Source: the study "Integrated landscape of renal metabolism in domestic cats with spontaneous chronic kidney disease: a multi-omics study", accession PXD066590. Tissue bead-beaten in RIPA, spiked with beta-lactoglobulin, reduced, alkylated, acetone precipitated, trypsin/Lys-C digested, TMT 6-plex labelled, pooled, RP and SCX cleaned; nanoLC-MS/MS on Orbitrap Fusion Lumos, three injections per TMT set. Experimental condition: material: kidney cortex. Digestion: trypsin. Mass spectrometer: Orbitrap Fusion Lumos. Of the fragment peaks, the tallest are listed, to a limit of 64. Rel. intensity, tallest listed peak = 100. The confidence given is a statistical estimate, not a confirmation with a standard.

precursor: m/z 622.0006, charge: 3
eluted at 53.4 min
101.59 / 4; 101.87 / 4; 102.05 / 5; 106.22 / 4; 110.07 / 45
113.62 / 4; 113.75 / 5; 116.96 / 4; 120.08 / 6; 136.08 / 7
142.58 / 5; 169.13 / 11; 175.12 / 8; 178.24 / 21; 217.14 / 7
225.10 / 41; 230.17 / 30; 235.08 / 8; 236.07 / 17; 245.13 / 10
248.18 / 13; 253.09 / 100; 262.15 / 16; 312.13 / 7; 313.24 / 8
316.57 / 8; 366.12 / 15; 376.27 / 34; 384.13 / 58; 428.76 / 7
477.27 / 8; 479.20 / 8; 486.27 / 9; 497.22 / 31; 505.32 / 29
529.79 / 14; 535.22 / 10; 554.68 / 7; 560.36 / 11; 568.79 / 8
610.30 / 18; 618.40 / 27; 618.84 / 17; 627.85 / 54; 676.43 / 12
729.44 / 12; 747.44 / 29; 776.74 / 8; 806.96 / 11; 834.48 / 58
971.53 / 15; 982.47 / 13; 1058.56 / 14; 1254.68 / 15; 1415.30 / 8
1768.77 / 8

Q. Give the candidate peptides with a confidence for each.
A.
1. DHMLIPVSHSELEK[TMT6plex] (prob. 99%)

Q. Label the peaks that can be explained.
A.
y1: 376.27
y2: 505.32
y3: 618.40
y4: 747.44
y5: 834.48
y6: 971.53
y6^2+: 486.27
y7: 1058.56
y7^2+: 529.79
y9: 1254.68
y9^2+: 627.85
b2: 253.09
b3: 384.13
b4: 497.22
b5: 610.30
y4-18: 729.44
y6-18^2+: 477.27
y9-18^2+: 618.84
b2-18: 235.08
b3-18: 366.12
b4-18: 479.20
a2: 225.10
int(ML-28): 217.14
int(ML): 245.13
int(SHS): 312.13
E immonium: 102.05
H immonium: 110.07
intact tag: 230.17

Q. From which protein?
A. Dimethylargininase (DDAH1, A0ABI7YPM5), residues 254 to 267.

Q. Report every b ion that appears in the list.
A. b2, b3, b4 and b5.

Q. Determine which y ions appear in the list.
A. y1, y2, y3, y4, y5, y6, y7 and y9.

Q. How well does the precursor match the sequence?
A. Error in ppm: +2.0 (calculated m/z 621.9994).